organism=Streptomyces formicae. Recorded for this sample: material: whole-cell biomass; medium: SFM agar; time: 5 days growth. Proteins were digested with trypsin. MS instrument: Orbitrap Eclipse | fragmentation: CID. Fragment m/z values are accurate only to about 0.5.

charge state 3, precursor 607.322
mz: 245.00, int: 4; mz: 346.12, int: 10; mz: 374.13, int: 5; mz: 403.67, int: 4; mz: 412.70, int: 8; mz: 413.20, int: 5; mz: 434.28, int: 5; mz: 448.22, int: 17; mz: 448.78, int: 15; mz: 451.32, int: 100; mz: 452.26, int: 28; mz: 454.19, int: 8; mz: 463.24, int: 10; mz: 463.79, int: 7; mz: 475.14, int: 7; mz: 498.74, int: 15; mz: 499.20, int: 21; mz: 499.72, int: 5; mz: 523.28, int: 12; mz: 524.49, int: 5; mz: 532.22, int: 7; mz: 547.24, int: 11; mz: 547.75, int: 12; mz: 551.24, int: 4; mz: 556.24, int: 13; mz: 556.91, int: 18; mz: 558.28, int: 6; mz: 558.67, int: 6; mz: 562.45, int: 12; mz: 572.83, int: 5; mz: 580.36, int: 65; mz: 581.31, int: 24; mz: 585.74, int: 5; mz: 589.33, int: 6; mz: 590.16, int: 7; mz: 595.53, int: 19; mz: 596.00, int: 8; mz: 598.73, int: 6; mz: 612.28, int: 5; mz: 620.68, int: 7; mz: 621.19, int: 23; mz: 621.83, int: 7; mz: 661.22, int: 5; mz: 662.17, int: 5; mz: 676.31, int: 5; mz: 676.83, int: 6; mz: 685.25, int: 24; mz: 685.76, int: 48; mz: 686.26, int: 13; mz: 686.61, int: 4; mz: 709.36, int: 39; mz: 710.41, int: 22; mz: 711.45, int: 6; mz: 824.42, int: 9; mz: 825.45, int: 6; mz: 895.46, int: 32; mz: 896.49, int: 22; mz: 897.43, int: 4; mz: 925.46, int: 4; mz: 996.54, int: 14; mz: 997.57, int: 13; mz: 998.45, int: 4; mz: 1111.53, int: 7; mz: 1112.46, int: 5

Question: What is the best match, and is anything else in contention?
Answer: (tmtpro)-FAWWTDEEK(tmtpro) (0.99)

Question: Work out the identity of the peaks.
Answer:
y1	451.32
y2	580.36
b8^2+	685.76
y3 or b3	709.36
b4	895.46
y2 isotope	581.31
b7^2+	621.19
b4 isotope	896.49
b5^2+	499.20
b4^2+	448.22
b5	996.54
y6^2+ or b6^2+	556.24
b2	523.28
b6-H2O^2+ or y6-H2O^2+	547.24
y5^2+	463.24
y4	824.42
y4^2+	412.70
y4 isotope	825.45
y1-NH3	434.28
y5	925.46

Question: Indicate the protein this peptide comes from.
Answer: Bifunctional protein (KY5_1314c, A0A291Q3Z8), residues 756 to 764.